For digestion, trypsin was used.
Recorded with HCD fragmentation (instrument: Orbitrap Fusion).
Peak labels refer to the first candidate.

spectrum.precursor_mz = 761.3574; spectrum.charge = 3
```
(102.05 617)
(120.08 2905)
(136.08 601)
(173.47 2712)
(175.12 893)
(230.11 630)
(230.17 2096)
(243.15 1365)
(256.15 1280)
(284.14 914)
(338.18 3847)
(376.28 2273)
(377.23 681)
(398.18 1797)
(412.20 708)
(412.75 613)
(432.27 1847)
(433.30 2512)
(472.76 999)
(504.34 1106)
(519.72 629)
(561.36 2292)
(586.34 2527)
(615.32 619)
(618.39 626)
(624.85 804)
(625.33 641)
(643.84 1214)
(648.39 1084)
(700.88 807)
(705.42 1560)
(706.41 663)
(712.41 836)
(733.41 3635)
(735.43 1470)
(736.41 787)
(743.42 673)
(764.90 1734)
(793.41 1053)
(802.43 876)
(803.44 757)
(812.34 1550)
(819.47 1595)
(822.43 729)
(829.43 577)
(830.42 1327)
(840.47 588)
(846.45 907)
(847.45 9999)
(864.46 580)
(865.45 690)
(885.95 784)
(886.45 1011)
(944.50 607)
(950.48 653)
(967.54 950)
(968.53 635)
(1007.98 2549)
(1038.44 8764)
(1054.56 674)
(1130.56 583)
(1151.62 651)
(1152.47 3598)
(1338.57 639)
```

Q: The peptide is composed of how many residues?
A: Number of residues: 17.

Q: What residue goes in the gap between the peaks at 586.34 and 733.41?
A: The residue mass of phenylalanine (F) is 147.07, which matches the gap of 147.07.

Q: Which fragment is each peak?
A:
| m/z | ion |
|---|---|
| 175.12 | y1 +R |
| 338.18 | y2 +Y |
| 812.34 | y6 |
| 1038.44 | y8 +PE |
| 519.72 | y8++ |
| 1152.47 | y9 +N |
| 1338.57 | y10 +W |
| 432.27 | b2 +[+229.1629]-TT |
| 586.34 | b4 +PG |
| 733.41 | b5 +F |
| 847.45 | b6 +N |
| 944.50 | b7 +P |
| 829.43 | b6-H2O |
| 830.42 | b6-NH3 |
| 705.42 | a5 |
| 256.15 | int PW-CO |
| 284.14 | int PW |
| 398.18 | int NPW |
| 102.05 | imm E |
| 120.08 | imm F |
| 136.08 | imm Y |
| 230.17 | tag ion |

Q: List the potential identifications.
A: [+229.1629]-TTPGFNPWNPETEEDYR
P(correct): 0.99
Next best: n/a

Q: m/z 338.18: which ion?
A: The signal at m/z 338.18 is annotated y2: the last 2 residues (YR), charge 1+.

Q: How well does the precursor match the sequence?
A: The calculated value is m/z 761.3570, and the resulting error is +0.6 ppm.